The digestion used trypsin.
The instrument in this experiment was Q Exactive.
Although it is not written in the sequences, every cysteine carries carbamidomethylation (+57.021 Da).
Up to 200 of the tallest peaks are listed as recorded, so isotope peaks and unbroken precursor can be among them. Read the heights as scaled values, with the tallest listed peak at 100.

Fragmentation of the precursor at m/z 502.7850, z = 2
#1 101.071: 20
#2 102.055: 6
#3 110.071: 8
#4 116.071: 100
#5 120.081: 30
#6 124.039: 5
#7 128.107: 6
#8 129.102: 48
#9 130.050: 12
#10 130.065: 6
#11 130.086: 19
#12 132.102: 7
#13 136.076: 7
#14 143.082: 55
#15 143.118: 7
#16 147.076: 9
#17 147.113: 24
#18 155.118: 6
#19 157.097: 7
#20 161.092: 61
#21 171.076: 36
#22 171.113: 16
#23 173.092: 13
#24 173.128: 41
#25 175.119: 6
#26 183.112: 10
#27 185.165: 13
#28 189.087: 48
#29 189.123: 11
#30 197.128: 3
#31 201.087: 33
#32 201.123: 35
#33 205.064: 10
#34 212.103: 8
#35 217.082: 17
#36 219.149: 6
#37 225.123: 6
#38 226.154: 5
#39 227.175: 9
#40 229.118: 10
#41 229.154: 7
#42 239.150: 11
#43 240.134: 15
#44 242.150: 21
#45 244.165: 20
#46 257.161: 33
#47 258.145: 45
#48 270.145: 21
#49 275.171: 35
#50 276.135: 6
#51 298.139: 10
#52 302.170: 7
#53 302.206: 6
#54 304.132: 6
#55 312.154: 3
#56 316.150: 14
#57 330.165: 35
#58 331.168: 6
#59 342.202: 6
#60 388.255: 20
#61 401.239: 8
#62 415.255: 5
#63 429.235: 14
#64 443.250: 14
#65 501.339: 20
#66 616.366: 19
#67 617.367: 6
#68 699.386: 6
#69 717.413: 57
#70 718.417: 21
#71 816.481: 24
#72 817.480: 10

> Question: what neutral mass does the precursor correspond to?
1003.555 Da, found by subtracting 1.00728 from the m/z and multiplying the difference by 2.

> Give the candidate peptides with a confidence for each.
  STVTDLLQK (99%)

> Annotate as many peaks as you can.
101.071 immonium Q, 129.102 y1-18, 130.086 y1-17, 147.113 y1, 161.092 a2, 171.076 b2-18, 189.087 b2, 257.161 y2-18, 258.145 y2-17, 270.145 b3-18, 275.171 y2, 298.139 int(VTD-18), 302.170 int(TVT), 312.154 int(TDL-18), 316.150 int(VTD), 330.165 int(TDL), 331.168 int(TDL)+i, 342.202 int(DLL), 388.255 y3, 429.235 int(VTDL), 443.250 int(TDLL), 616.366 y5, 617.367 y5+i, 717.413 y6, 718.417 y6+i, 816.481 y7, 817.480 y7+i

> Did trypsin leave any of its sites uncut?
Missed cleavages: none.